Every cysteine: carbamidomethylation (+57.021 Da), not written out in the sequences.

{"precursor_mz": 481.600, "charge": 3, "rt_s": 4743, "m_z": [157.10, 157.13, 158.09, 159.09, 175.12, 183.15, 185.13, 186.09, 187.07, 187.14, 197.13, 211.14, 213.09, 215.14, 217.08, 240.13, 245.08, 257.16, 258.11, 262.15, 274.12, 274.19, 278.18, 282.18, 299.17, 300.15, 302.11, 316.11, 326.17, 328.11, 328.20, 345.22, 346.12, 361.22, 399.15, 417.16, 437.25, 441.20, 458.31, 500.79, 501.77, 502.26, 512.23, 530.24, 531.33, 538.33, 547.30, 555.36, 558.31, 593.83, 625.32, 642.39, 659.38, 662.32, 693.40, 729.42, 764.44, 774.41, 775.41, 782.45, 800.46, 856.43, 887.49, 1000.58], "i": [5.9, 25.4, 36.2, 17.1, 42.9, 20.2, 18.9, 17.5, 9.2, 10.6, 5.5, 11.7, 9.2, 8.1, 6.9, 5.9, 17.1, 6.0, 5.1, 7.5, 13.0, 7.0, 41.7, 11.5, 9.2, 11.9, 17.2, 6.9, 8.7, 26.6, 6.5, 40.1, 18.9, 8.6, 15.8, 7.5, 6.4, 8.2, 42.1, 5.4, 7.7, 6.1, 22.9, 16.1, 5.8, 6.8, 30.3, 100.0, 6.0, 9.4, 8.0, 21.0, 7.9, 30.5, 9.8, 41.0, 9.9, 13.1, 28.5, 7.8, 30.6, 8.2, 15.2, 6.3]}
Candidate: LADETIASSPLAVR
Reliability: 0.99
Calculated mass: 1441.7777 Da; Intensity explained: 66%; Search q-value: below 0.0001; Protein match: Manganese ABC transporter, ATP-binding protein (sitB, Q5LN47); Protein's organism: Ruegeria pomeroyi
Ions assigned: {"157.13": "a2+", "158.09": "y1-NH3+", "175.12": "y1+", "183.15": "internal PL-CO", "185.13": "b2+", "187.07": "internal AD", "187.14": "internal TI-CO", "197.13": "internal TI-H2O", "211.14": "internal PL", "215.14": "internal TI", "217.08": "internal DE-CO", "245.08": "internal DE", "257.16": "y2-NH3+", "274.19": "y2+", "278.18": "y5++", "282.18": "internal PLA", "300.15": "b3+", "316.11": "internal ADE", "328.11": "internal DET-H2O", "328.20": "y3-NH3+", "345.22": "y3+", "346.12": "internal DET", "417.16": "internal ADET", "458.31": "y4+", "512.23": "b5-H2O+", "530.24": "b5+", "538.33": "y5-NH3+", "555.36": "y5+", "625.32": "b6-H2O+", "642.39": "y6+", "729.42": "y7+", "782.45": "y8-H2O+", "800.46": "y8+"}

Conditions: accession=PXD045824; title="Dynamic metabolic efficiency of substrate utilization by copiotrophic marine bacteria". The study covers Alteromonas macleodii and Ruegeria pomeroyi DSS-3. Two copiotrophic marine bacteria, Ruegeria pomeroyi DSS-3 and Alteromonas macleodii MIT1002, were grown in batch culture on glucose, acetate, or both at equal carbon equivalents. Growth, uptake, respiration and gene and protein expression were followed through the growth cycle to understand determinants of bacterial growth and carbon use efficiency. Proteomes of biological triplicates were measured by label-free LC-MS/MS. Recorded for this sample: strain: DSS-3; material: cells; medium: glucose + acetate. Digestion was done with trypsin. The mass spectrometer was Orbitrap Fusion.